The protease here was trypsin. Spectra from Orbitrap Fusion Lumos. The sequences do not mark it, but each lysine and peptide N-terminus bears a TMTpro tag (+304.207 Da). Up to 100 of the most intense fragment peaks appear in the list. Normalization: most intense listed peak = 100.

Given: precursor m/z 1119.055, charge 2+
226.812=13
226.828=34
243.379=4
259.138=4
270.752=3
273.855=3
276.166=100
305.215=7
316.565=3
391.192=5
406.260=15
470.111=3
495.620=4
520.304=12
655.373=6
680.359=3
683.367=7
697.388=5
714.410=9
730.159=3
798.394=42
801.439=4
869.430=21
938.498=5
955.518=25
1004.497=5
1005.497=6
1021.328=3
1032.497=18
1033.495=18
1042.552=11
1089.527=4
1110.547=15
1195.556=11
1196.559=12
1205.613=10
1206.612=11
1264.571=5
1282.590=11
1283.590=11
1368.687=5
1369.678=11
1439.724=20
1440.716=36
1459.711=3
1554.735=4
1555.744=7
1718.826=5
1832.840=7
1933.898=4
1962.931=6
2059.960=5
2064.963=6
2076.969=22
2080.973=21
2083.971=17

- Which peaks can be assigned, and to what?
  276.17 [y2 +TR], 391.19 [y3 +D], 714.41 [y6 +PLL], 801.44 [y7 +S], 955.52 [y9 +PG], 1042.55 [y10 +S], 1205.61 [y11 +Y], 1368.69 [y12 +Y], 1439.72 [y13 +A], 1554.74 [y14 +D], 406.26 [b1 +T], 520.30 [b2 +N], 683.37 [b3 +Y], 798.39 [b4 +D], 869.43 [b5 +A], 1032.50 [b6 +Y], 1195.56 [b7 +Y], 1282.59 [b8 +S], 259.14 [y2-NH3], 697.39 [y6-NH3], 938.50 [y9-NH3], 1264.57 [b8-H2O], 655.37 [a3], 1004.50 [a6], 1110.55 [precursor-NH3++], 305.22 [tag ion], 1005.50 [a6 13C], 1033.50 [b6 13C], 1196.56 [b7 13C], 1206.61 [y11 13C], 1283.59 [b8 13C], 1555.74 [y14 13C]

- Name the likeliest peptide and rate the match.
  #1 TNYDAYYSPGSPLLDTR (0.99)

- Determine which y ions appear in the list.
  y2, y3, y6, y7, y9, y10, y11, y12, y13 and y14.